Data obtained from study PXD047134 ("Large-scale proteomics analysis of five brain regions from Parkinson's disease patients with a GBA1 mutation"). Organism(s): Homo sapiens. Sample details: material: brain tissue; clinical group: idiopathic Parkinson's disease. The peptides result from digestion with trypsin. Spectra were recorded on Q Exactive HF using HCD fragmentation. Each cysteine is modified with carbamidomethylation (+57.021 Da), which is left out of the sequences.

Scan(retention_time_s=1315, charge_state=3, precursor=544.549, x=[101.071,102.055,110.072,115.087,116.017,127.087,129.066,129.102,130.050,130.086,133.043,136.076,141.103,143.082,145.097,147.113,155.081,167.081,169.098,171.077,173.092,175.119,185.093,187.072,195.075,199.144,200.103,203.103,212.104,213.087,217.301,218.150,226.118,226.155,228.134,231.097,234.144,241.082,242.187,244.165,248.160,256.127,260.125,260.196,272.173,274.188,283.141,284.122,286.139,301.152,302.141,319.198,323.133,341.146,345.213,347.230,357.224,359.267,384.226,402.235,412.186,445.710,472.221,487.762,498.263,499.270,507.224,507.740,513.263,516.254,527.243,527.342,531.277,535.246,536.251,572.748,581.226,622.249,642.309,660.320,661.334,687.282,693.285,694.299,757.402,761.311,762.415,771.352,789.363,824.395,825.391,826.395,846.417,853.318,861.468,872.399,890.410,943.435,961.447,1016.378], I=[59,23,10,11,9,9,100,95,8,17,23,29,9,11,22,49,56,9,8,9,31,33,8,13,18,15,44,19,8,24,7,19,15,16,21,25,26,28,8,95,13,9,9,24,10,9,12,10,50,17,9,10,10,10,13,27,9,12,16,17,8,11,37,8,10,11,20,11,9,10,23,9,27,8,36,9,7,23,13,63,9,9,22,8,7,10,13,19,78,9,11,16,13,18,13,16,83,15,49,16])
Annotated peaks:
129.102 → y1-H2O
147.113 → y1
136.076 → imm Y
241.082 → b2-H2O
231.097 → a2
133.043 → imm C(cam)
622.249 → y5
102.055 → a1
693.285 → y6
507.224 → y4
218.150 → y2
853.318 → y7
130.086 → y1-NH3
1016.378 → y8
761.311 → b6-H2O
687.282 → y11++
First choice: EEDNKYCADCEAK [high, 90%]
Elemental formula: C64H98N18O28S2
Share of listed intensity explained: 20%
Backbone bonds with an ion: 8 of 12
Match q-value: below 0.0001
From protein: Stromal membrane-associated protein 1 (SMAP1, Q8IYB5)